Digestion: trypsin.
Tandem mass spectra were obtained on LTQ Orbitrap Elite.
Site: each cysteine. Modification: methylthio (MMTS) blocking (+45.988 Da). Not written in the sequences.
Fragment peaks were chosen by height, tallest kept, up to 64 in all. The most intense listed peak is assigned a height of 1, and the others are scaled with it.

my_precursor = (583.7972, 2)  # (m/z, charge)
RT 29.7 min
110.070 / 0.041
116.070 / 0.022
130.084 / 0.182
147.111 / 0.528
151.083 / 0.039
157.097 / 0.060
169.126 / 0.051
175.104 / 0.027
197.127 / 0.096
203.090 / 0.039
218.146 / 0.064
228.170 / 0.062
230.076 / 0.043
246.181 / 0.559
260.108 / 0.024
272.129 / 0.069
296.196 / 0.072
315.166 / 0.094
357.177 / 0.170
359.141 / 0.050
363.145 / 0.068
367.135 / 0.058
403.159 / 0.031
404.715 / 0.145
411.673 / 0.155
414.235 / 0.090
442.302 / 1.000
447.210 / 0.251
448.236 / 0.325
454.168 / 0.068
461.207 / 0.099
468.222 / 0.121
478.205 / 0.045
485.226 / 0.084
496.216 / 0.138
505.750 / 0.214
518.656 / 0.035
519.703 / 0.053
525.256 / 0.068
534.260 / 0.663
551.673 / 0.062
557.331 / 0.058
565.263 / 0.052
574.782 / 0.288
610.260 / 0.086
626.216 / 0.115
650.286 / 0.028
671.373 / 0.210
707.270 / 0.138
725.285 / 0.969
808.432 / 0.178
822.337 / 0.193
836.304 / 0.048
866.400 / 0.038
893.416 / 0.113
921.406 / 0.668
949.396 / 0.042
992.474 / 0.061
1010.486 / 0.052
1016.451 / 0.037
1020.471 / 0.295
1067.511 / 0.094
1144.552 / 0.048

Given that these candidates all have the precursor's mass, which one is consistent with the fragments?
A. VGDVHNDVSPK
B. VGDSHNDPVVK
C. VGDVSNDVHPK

The peptide is VGDSHNDPVVK (B). The number of matched b and y ions is 9 for A, 22 for B and 9 for C.

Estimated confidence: very likely, 90%
Peaks accounted for: 110.07 is Imm-H; 130.08 is y1-17; 147.11 is y1; 157.10 is b2; 197.13 is int(PV); 228.17 is y2-18; 230.08 is int(ND); 246.18 is y2; 296.20 is int(PVV); 363.15 is b7^2+; 367.14 is int(HND); 403.16 is b8-17^2+; 404.72 is y7^2+; 411.67 is b8^2+; 442.30 is y4; 448.24 is y8^2+; 454.17 is int(DSHN); 461.21 is b9^2+; 468.22 is a5; 478.21 is b5-18; 496.22 is b5; 505.75 is y9^2+; 525.26 is y10-18^2+; 534.26 is y10^2+; 557.33 is y5; 574.78 is precursor-18^2+; 610.26 is b6; 671.37 is y6; 707.27 is b7-18; 725.29 is b7; 808.43 is y7; 822.34 is b8; 893.42 is a9; 921.41 is b9; 992.47 is y9-18; 1010.49 is y9; 1020.47 is b10; 1067.51 is y10